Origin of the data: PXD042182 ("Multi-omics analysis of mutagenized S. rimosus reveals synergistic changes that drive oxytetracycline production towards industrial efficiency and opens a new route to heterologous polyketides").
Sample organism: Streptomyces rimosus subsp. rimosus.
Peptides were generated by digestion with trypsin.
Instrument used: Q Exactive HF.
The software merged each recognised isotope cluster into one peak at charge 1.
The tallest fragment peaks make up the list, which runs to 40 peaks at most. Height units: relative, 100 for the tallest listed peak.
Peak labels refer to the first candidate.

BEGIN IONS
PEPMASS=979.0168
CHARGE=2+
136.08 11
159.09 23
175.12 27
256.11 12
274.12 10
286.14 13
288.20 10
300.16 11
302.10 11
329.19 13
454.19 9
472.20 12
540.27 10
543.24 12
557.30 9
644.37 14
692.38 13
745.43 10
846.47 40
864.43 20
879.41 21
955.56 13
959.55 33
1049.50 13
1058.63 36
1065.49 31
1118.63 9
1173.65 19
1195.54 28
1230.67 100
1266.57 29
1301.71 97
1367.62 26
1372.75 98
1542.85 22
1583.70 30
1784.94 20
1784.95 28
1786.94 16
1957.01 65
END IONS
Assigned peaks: 175.12 y1 +R, 288.20 y2 +L, 644.37 y6, 745.43 y7 +T, 846.47 y8 +T, 959.55 y9 +I, 1058.63 y10 +V, 1173.65 y11 +D, 1230.67 y12 +G, 1301.71 y13 +A, 1372.75 y14 +A, 1542.85 y16 +GL, 1786.94 y18 +DE, 286.14 b3 +LGD, 472.20 b5 +EG, 454.19 b5-H2O, 300.16 EGL internal, 302.10 GDE internal
Candidate: LGDEGLAAGDVITTGGLELR
Confidence: very high
Mods: none | Elemental formula: C83H141N23O31 | Error: +1.4 ppm | Intensity explained: 56% | Bonds covered: 15 of 19 | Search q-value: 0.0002 | Source protein: Hydroxyacylglutathione hydrolase (SRIMR7_17815, A0ABY3Z1S5) | Protein's organism: Streptomyces rimosus